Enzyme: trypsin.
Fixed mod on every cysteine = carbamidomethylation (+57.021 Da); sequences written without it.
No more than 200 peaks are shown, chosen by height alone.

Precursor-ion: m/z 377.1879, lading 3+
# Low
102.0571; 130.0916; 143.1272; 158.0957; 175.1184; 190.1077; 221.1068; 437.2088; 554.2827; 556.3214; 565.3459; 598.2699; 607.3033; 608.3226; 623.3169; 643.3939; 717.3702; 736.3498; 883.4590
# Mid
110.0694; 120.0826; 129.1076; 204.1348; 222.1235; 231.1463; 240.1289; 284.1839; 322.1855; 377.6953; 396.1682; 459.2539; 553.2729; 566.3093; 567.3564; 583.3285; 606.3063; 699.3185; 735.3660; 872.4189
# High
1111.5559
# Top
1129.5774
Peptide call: EKHEFHFR (prob. 99%)
PTMs: none
Calculated mass: 1128.5465 Da
Mass error: -4.1 ppm
Matched intensity: 25%
Bond coverage: 6 of 7
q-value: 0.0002
Observed mass: 1128.542 Da
Residues whose order the peaks leave open: E1-K2
Ion assignments:
110.0694 → imm(H)
120.0826 → imm(F)
175.1184 → y1
322.1855 → y2
459.2539 → y3
606.3063 → y4
735.3660 → y5
872.4189 → y6